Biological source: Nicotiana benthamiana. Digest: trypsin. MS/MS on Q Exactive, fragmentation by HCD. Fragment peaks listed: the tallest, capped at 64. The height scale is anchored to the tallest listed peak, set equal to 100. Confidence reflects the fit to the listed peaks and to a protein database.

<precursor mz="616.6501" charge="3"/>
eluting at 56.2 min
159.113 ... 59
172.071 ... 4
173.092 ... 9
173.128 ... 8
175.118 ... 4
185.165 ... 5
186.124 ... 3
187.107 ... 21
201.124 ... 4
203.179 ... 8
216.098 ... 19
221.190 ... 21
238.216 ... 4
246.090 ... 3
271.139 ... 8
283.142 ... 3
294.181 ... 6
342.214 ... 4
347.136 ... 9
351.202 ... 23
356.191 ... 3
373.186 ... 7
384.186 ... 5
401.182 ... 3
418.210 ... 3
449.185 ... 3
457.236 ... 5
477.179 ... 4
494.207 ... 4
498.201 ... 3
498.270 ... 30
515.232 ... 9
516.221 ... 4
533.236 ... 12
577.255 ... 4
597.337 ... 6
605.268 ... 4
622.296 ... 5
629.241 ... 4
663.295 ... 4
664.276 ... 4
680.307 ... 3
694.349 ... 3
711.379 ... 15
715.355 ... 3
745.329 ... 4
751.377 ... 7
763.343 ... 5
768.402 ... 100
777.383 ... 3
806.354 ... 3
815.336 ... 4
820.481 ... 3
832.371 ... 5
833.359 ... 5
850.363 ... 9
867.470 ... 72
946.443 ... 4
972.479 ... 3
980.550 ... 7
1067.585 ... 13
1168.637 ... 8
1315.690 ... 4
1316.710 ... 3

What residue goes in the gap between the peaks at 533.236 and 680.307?
The gap amounts to 147.071; the matching residue is phenylalanine (F) at residue mass 147.068.

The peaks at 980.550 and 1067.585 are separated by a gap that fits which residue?
The difference is 87.035, which corresponds to serine (S), residue mass 87.032.

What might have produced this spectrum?
SVTNMFTSIVGNVFGFK, 0.99

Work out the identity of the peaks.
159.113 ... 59 a2
172.071 ... 4 int GN
173.092 ... 9 none
173.128 ... 8 int VT-CO
175.118 ... 4 none
185.165 ... 5 none
186.124 ... 3 none
187.107 ... 21 b2
201.124 ... 4 int VT
203.179 ... 8 none
216.098 ... 19 int TN
221.190 ... 21 none
238.216 ... 4 none
246.090 ... 3 int NM
271.139 ... 8 int VGN
283.142 ... 3 none
294.181 ... 6 y2
342.214 ... 4 none
347.136 ... 9 int TNM
351.202 ... 23 y3
356.191 ... 3 y6++
373.186 ... 7 none
384.186 ... 5 b4-H2O
401.182 ... 3 none
418.210 ... 3 int GNVF
449.185 ... 3 none
457.236 ... 5 none
477.179 ... 4 none
494.207 ... 4 int TNMF
498.201 ... 3 none
498.270 ... 30 y4
515.232 ... 9 b5-H2O
516.221 ... 4 none
533.236 ... 12 b5
577.255 ... 4 none
597.337 ... 6 y5
605.268 ... 4 none
622.296 ... 5 none
629.241 ... 4 none
663.295 ... 4 none
664.276 ... 4 none
680.307 ... 3 b6
694.349 ... 3 y6-NH3
711.379 ... 15 y6
715.355 ... 3 y13-NH3++
745.329 ... 4 none
751.377 ... 7 y7-NH3
763.343 ... 5 b7-H2O
768.402 ... 100 y7
777.383 ... 3 none
806.354 ... 3 none
815.336 ... 4 none
820.481 ... 3 none
832.371 ... 5 none
833.359 ... 5 none
850.363 ... 9 none
867.470 ... 72 y8
946.443 ... 4 none
972.479 ... 3 none
980.550 ... 7 y9
1067.585 ... 13 y10
1168.637 ... 8 y11
1315.690 ... 4 y12
1316.710 ... 3 none

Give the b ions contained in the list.
b2, b5 and b6.